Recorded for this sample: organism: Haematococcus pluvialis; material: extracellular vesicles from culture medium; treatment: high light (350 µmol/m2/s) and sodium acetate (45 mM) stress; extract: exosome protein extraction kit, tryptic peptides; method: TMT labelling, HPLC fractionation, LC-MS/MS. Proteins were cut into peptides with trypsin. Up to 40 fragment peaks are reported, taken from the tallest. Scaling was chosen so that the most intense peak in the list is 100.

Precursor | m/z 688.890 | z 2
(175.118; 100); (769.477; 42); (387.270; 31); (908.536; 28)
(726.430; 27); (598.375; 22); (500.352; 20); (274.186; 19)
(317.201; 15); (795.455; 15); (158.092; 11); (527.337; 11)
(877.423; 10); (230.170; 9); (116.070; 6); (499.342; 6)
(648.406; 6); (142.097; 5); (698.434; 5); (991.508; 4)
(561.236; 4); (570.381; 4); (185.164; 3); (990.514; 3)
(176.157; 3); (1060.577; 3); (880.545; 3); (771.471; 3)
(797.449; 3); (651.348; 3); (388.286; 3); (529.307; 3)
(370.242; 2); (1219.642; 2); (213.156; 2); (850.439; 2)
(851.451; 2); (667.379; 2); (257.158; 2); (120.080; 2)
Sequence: [TMT6plex]-SPLAQC[Trioxidation]LLVR
Probability: 0.90
Modifications: a TMT 6/10/11-plex tag on the N-terminus and trioxidation on C6; Chemical formula: C56[13C]4H106N15[15N]O18S; Cleavages seen: 8 of 9; Source protein: Gamma-coat protein (HaLaN_05981, A0A699YK76); Residues whose order the peaks leave open: P2-L3
Peak identities: y1-NH3 158.09 | y1 175.12 | cleaved tag 230.17 | y2-NH3 257.16 | y2 274.19 | b1 317.20 | y3-NH3 370.24 | y3 387.27 | a3 499.34 | y4 500.35 | b3 527.34 | internal-PLAQC[Trioxidation] 561.24 | a4 570.38 | b4 598.38 | y5 651.35 | a5 698.43 | b5 726.43 | y7 850.44 | b6 877.42 | b7 990.51 | b7 isotope 991.51 | y9 1060.58